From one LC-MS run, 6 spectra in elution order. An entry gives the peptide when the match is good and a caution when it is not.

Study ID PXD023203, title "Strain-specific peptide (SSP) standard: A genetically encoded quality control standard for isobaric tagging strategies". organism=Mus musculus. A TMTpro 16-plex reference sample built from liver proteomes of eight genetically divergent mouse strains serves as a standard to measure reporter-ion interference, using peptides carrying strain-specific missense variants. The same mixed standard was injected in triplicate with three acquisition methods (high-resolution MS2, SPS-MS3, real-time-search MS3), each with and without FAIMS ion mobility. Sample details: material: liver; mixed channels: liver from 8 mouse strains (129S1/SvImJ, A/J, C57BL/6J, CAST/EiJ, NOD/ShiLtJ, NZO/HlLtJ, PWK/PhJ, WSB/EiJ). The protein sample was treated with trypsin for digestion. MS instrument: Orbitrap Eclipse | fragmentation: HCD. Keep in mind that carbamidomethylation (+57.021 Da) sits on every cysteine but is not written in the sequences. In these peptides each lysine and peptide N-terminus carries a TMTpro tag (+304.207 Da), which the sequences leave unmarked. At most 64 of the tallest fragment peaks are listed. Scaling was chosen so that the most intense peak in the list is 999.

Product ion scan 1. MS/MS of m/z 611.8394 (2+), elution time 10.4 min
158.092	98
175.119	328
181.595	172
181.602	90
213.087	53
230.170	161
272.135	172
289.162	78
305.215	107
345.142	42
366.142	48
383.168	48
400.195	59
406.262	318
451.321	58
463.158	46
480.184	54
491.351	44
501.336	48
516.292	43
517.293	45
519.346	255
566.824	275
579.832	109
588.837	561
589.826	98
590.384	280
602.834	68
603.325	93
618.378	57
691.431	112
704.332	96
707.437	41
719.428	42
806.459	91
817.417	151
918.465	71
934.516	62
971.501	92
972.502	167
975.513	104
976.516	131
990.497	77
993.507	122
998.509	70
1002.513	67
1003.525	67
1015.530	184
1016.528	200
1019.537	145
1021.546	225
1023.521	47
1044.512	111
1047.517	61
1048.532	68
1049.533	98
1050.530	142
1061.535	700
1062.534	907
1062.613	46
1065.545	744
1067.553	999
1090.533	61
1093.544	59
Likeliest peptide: TIATS(+27.99)QNR
Estimated confidence: about even, 50%
Also possible: TIAT(+27.99)SQNR (about even, 40%)
Protein: Prohibitin-2 (Phb2, O35129); Protein positions: 263-270; Organism: Mus musculus
Explained peaks (top candidate):
158.092	98	y1-NH3
175.119	328	y1
181.595	172	none
181.602	90	none
213.087	53	none
230.170	161	none
272.135	172	y2-NH3
289.162	78	y2
305.215	107	whole tag
345.142	42	internal-TS(+27.99)Q
366.142	48	none
383.168	48	none
400.195	59	y3-NH3
406.262	318	b1
451.321	58	none
463.158	46	none
480.184	54	none
491.351	44	a2
501.336	48	b2-H2O
516.292	43	none
517.293	45	none
519.346	255	b2
566.824	275	none
579.832	109	none
588.837	561	none
589.826	98	none
590.384	280	b3
602.834	68	parent-H2O++
603.325	93	parent-NH3++
618.378	57	none
691.431	112	b4
704.332	96	y6
707.437	41	none
719.428	42	none
806.459	91	b5
817.417	151	y7
918.465	71	none
934.516	62	b6
971.501	92	none
972.502	167	none
975.513	104	none
976.516	131	none
990.497	77	none
993.507	122	none
998.509	70	none
1002.513	67	none
1003.525	67	none
1015.530	184	none
1016.528	200	none
1019.537	145	none
1021.546	225	none
1023.521	47	none
1044.512	111	none
1047.517	61	none
1048.532	68	none
1049.533	98	none
1050.530	142	none
1061.535	700	none
1062.534	907	none
1062.613	46	none
1065.545	744	none
1067.553	999	none
1090.533	61	none
1093.544	59	none

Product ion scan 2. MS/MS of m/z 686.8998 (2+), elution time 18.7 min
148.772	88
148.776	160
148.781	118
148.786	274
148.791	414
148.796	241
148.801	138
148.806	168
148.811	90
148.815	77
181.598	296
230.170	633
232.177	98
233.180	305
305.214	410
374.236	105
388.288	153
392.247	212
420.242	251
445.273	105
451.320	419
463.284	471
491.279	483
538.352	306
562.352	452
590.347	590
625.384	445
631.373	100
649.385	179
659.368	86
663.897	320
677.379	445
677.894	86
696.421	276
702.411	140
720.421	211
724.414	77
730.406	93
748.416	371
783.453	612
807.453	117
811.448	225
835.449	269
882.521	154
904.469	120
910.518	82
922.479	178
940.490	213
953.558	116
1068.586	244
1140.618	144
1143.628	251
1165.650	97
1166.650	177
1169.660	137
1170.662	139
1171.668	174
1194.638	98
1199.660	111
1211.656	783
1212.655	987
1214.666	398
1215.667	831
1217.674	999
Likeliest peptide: S(+27.99)AVSASSK
Estimated confidence: about even, 40%
Also possible: SAVS(+27.99)ASSK (about even, 40%); anything else (less likely, 20%)
Protein: Cytochrome b-c1 complex subunit 7 (Uqcrb, Q9D855); Protein positions: 5-12; Organism: Mus musculus
Explained peaks (top candidate):
148.772	88	none
148.776	160	none
148.781	118	none
148.786	274	none
148.791	414	none
148.796	241	none
148.801	138	none
148.806	168	none
148.811	90	none
148.815	77	none
181.598	296	none
230.170	633	none
232.177	98	none
233.180	305	none
305.214	410	whole tag
374.236	105	none
388.288	153	none
392.247	212	a1
420.242	251	b1
445.273	105	none
451.320	419	y1
463.284	471	a2
491.279	483	b2
538.352	306	y2
562.352	452	a3
590.347	590	b3
625.384	445	y3
631.373	100	none
649.385	179	a4
659.368	86	b4-H2O
663.897	320	none
677.379	445	b4
677.894	86	parent-H2O++
696.421	276	y4
702.411	140	none
720.421	211	a5
724.414	77	none
730.406	93	b5-H2O
748.416	371	b5
783.453	612	y5
807.453	117	a6
811.448	225	none
835.449	269	b6
882.521	154	y6
904.469	120	b7-H2O
910.518	82	none
922.479	178	b7
940.490	213	none
953.558	116	y7
1068.586	244	none
1140.618	144	none
1143.628	251	none
1165.650	97	none
1166.650	177	none
1169.660	137	none
1170.662	139	none
1171.668	174	none
1194.638	98	none
1199.660	111	none
1211.656	783	none
1212.655	987	none
1214.666	398	none
1215.667	831	none
1217.674	999	none

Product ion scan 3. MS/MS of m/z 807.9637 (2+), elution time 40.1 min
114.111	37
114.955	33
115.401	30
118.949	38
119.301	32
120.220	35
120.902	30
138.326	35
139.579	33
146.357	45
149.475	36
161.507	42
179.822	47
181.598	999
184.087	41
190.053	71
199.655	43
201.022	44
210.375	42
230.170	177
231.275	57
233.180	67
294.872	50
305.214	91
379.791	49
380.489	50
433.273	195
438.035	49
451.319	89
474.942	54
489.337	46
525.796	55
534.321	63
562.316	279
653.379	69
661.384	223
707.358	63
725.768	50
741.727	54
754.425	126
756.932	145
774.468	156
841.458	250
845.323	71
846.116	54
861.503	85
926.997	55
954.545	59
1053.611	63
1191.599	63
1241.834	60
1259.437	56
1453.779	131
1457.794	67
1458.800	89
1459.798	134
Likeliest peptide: QEVISTSS(+27.99)K
Estimated confidence: about even, 45%
Also possible: QEVISTS(+27.99)SK (about even, 45%)
Protein: Small ribosomal subunit protein RACK1 (Rack1, P68040); Protein positions: 272-280; Organism: Mus musculus
Explained peaks (top candidate):
114.111	37	none
114.955	33	none
115.401	30	none
118.949	38	none
119.301	32	none
120.220	35	none
120.902	30	none
138.326	35	none
139.579	33	none
146.357	45	none
149.475	36	none
161.507	42	none
179.822	47	none
181.598	999	none
184.087	41	none
190.053	71	none
199.655	43	none
201.022	44	none
210.375	42	none
230.170	177	none
231.275	57	none
233.180	67	none
294.872	50	none
305.214	91	whole tag
379.791	49	none
380.489	50	none
433.273	195	b1
438.035	49	none
451.319	89	y1
474.942	54	none
489.337	46	none
525.796	55	none
534.321	63	a2
562.316	279	b2
653.379	69	y3
661.384	223	b3
707.358	63	none
725.768	50	none
741.727	54	none
754.425	126	y4
756.932	145	none
774.468	156	b4
841.458	250	y5
845.323	71	none
846.116	54	none
861.503	85	b5
926.997	55	none
954.545	59	y6
1053.611	63	y7
1191.599	63	none
1241.834	60	none
1259.437	56	none
1453.779	131	none
1457.794	67	none
1458.800	89	none
1459.798	134	none

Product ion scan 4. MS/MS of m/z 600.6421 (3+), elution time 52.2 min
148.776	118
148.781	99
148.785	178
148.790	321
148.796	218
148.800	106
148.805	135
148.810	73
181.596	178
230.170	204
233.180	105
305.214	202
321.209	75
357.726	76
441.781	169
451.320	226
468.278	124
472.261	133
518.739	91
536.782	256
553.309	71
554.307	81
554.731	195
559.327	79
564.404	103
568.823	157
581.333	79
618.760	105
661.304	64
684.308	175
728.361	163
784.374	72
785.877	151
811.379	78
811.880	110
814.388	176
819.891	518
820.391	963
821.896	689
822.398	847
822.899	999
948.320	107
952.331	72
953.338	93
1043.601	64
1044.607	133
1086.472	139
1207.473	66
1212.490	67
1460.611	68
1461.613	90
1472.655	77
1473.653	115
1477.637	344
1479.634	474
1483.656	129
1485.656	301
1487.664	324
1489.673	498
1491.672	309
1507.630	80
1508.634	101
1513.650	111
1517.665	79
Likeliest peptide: unassigned

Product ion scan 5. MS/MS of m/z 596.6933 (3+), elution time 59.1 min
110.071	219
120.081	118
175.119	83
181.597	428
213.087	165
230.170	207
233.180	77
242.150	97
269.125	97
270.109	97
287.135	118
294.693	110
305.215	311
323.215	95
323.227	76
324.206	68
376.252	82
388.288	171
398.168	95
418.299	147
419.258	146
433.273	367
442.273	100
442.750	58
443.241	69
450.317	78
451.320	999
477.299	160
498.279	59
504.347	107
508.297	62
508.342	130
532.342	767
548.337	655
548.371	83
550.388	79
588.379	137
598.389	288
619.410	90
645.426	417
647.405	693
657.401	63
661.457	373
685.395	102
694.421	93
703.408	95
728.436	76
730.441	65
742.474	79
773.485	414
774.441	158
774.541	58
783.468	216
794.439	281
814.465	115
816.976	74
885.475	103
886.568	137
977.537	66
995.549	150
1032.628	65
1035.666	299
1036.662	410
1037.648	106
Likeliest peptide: QVLQLQAS(+27.99)HK
Estimated confidence: highly likely, 90%
Explained peaks:
110.071	219	immonium H
120.081	118	none
175.119	83	none
181.597	428	none
213.087	165	none
230.170	207	none
233.180	77	none
242.150	97	none
269.125	97	none
270.109	97	none
287.135	118	none
294.693	110	y2++
305.215	311	whole tag
323.215	95	none
323.227	76	none
324.206	68	none
376.252	82	none
388.288	171	none
398.168	95	none
418.299	147	none
419.258	146	none
433.273	367	b1
442.273	100	none
442.750	58	y5-H2O++
443.241	69	y5-NH3++
450.317	78	none
451.320	999	y1
477.299	160	none
498.279	59	none
504.347	107	a2
508.297	62	y6++
508.342	130	none
532.342	767	b2
548.337	655	none
548.371	83	none
550.388	79	none
588.379	137	y2
598.389	288	none
619.410	90	none
645.426	417	b3
647.405	693	none
657.401	63	none
661.457	373	none
685.395	102	y3-H2O
694.421	93	none
703.408	95	y3
728.436	76	none
730.441	65	none
742.474	79	none
773.485	414	b4
774.441	158	y4
774.541	58	none
783.468	216	none
794.439	281	none
814.465	115	none
816.976	74	none
885.475	103	y5-NH3
886.568	137	b5
977.537	66	none
995.549	150	none
1032.628	65	none
1035.666	299	none
1036.662	410	none
1037.648	106	none

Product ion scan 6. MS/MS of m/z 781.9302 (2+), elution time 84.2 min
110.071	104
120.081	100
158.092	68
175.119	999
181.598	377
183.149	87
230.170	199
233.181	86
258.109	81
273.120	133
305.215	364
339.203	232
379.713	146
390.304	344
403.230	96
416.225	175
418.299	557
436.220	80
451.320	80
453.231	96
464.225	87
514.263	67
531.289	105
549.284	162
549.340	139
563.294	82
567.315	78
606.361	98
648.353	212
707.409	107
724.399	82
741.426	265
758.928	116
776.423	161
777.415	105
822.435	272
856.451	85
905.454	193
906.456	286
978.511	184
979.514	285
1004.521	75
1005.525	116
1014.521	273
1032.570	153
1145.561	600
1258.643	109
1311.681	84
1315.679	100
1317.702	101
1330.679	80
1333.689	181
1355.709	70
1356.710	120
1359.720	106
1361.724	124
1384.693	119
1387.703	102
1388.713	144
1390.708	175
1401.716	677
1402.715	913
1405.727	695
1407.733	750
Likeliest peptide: IMGTS(+27.99)PLQIDR
Estimated confidence: highly likely, 90%
Protein: Carbamoyl-phosphate synthase [ammonia], mitochondrial (Cps1, Q8C196); Protein positions: 1075-1085; Organism: Mus musculus
Explained peaks:
110.071	104	none
120.081	100	none
158.092	68	y1-NH3
175.119	999	y1
181.598	377	none
183.149	87	none
230.170	199	none
233.181	86	none
258.109	81	none
273.120	133	y2-NH3
305.215	364	whole tag
339.203	232	internal-PLQ
379.713	146	none
390.304	344	a1
403.230	96	y3
416.225	175	none
418.299	557	b1
436.220	80	none
451.320	80	none
453.231	96	none
464.225	87	none
514.263	67	y4-NH3
531.289	105	y4
549.284	162	none
549.340	139	b2
563.294	82	none
567.315	78	internal-PLQID
606.361	98	b3
648.353	212	none
707.409	107	b4
724.399	82	y6-NH3
741.426	265	y6
758.928	116	none
776.423	161	none
777.415	105	none
822.435	272	b5
856.451	85	y7
905.454	193	none
906.456	286	none
978.511	184	none
979.514	285	none
1004.521	75	none
1005.525	116	none
1014.521	273	y9
1032.570	153	b7
1145.561	600	y10
1258.643	109	none
1311.681	84	none
1315.679	100	none
1317.702	101	none
1330.679	80	none
1333.689	181	none
1355.709	70	none
1356.710	120	none
1359.720	106	none
1361.724	124	none
1384.693	119	none
1387.703	102	none
1388.713	144	none
1390.708	175	none
1401.716	677	none
1402.715	913	none
1405.727	695	none
1407.733	750	none